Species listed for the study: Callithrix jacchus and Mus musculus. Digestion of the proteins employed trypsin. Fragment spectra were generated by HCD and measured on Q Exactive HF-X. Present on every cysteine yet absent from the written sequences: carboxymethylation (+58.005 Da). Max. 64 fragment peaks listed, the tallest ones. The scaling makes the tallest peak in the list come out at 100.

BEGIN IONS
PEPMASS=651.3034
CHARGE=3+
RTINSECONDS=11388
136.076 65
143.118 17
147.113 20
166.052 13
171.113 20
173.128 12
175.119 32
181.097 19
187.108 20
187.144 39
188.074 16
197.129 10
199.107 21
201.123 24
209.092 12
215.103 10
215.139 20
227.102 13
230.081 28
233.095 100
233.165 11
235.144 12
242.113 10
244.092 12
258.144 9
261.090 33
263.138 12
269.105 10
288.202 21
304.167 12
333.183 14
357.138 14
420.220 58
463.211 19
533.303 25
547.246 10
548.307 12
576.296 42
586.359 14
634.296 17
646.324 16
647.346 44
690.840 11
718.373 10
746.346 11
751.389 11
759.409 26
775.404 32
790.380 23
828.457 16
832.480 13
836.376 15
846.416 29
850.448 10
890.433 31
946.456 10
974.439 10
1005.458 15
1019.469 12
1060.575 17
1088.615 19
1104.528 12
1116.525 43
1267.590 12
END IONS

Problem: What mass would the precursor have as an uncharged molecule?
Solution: 1950.888 Da, the result of (m/z minus 1.00728) times 3.

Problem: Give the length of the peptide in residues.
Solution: A total of 18 residues.

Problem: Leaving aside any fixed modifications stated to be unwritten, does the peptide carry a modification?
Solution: No modifications to list.

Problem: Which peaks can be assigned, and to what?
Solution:
ion	m/z
y(1)	175.12
y(4)	420.22
y(5)	533.30
y(6)	647.35
y(8)	775.40
y(9)	890.43
y(10)	1019.47
y(11)	1116.53
y(16)^2	846.42
b(2)	261.09
b(7)	836.38
a(2)	233.10
int(DGA)	244.09
int(PPHM)	463.21
int(PPHML)	576.30

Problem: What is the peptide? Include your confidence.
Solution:
1. VCPPHMLPEDGANLSSAR (99%)

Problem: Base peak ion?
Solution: The signal at m/z 233.095 corresponds to a(2), namely the first 2 residues (VC), charge 1+, minus CO.